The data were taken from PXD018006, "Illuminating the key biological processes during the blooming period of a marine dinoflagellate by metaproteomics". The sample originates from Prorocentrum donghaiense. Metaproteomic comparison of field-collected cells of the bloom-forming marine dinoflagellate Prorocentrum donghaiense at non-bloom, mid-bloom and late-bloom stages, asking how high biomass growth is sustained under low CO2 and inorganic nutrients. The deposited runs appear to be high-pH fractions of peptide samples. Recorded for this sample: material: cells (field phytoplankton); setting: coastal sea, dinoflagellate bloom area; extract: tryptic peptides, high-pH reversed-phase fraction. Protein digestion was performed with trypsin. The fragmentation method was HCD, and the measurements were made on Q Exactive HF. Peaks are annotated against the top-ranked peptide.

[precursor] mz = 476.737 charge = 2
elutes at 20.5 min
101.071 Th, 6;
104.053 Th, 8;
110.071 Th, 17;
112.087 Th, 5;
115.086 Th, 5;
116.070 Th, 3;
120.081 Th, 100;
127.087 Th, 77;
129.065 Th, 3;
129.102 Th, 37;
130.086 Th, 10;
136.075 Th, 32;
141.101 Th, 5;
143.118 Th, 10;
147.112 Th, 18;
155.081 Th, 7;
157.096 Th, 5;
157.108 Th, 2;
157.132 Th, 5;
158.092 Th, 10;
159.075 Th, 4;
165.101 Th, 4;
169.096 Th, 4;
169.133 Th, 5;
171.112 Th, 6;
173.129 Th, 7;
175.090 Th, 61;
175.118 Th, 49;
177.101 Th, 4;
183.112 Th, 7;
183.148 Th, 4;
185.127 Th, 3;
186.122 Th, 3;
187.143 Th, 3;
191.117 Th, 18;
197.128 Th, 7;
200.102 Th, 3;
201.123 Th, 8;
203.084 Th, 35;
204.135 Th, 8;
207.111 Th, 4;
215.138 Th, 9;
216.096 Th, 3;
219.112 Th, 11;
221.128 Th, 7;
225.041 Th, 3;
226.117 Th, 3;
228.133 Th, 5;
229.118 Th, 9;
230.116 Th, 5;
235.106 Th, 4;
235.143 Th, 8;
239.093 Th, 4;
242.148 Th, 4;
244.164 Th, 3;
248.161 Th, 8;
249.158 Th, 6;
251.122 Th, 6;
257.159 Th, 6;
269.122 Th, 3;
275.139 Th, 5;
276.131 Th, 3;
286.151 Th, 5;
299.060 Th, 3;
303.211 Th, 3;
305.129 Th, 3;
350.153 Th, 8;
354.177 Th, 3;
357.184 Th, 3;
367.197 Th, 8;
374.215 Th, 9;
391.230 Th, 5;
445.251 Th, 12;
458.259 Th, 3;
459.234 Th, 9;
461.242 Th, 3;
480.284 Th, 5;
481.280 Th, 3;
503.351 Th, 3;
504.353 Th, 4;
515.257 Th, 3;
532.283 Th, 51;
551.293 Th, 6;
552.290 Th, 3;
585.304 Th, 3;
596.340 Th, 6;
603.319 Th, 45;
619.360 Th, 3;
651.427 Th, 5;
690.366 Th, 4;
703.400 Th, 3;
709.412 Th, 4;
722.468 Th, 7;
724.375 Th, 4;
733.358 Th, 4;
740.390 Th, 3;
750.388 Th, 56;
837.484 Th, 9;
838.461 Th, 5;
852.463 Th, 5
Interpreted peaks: y1 175.118 | y3 374.215 | y4 445.251 | y5 532.283 | y6 603.319 | y7 750.388 | b2 203.084 | b3 350.153 | y1-H2O 157.108 | y1-NH3 158.092 | y2-NH3 286.151 | y3-NH3 357.184 | y5-NH3 515.257 | y6-H2O 585.304 | y7-NH3 733.358 | a2 175.090 | int. AS 159.075 | int. FA-CO 191.117 | int. AQ 200.102 | int. FA 219.112 | Imm-Q 101.071 | Imm-M 104.053 | Imm-R-NH3 112.087 | Imm-F 120.081
Interpretation: AMFASAAQR - confident, 99%
Modifications: none | Monoisotopic mass: 951.4596 Da | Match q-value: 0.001 | Neutral mass: 951.459 Da